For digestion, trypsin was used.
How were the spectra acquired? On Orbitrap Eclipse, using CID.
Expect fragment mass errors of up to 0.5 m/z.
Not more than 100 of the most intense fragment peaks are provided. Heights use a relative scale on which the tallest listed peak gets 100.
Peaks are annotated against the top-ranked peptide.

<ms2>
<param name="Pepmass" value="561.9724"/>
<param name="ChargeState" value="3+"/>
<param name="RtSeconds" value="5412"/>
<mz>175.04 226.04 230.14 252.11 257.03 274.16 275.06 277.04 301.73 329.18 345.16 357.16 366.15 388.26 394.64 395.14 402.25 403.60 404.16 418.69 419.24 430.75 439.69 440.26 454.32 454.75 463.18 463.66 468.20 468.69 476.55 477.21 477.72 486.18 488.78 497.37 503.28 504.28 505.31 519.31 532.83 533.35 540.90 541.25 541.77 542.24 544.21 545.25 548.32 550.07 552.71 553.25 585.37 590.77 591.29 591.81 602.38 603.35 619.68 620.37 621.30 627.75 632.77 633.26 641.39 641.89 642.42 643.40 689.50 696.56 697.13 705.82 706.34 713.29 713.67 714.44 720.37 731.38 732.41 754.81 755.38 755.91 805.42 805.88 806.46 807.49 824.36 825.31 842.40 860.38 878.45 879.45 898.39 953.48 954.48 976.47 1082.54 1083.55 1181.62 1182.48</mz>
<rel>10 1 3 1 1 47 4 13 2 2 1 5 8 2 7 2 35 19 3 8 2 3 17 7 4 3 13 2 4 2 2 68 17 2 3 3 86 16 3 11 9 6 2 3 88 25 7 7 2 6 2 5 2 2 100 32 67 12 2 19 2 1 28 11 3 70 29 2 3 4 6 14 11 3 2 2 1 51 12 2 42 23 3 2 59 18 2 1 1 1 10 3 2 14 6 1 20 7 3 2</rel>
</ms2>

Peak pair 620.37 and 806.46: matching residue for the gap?
Measured gap 186.09 versus residue mass 186.08: a match to tryptophan (W).

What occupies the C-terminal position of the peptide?
Arginine (R)

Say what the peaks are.
175.04: y1 +R, 274.16: y2 +V, 402.25: y3 +Q, 503.28: y4 +T, 602.38: y5 +V, 731.38: y6 +E, 366.15: y6^2, 878.45: y7 +F, 439.69: y7^2, 620.37: b3 +[TMTpro]-SLD, 806.46: b4 +W, 953.48: b5 +F, 477.21: b5^2, 1082.54: b6 +E, 541.77: b6^2, 1181.62: b7 +V, 591.29: b7^2, 641.89: b8^2 +T, 705.82: b9^2 +Q, 755.38: b10^2 +V, 585.37: y5-NH3, 430.75: y7-H2O^2, 468.20: b5-H2O^2, 632.77: b8-H2O^2, 532.83: y8^2 or b6-H2O^2, 504.28: y4 iso1, 603.35: y5 iso1, 621.30: b3 iso1, 732.41: y6 iso1, 807.49: b4 iso1, 879.45: y7 iso1, 954.48: b5 iso1, 1083.55: b6 iso1, 1182.48: b7 iso1

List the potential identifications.
[TMTpro]-SLDWFEVTQVR
Confidence: very strong, 99%

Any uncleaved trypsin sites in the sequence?
No missed cleavages.

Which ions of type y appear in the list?
y1, y2, y3, y4, y5, y6 and y7.

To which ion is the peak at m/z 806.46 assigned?
m/z 806.46 is identified as b4, representing the first 4 residues (SLDW), charge 1+.

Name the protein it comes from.
Dodecin (COG3360) Flavin-binding (KY5_7463c, A0A291QL89), residues 36 to 46.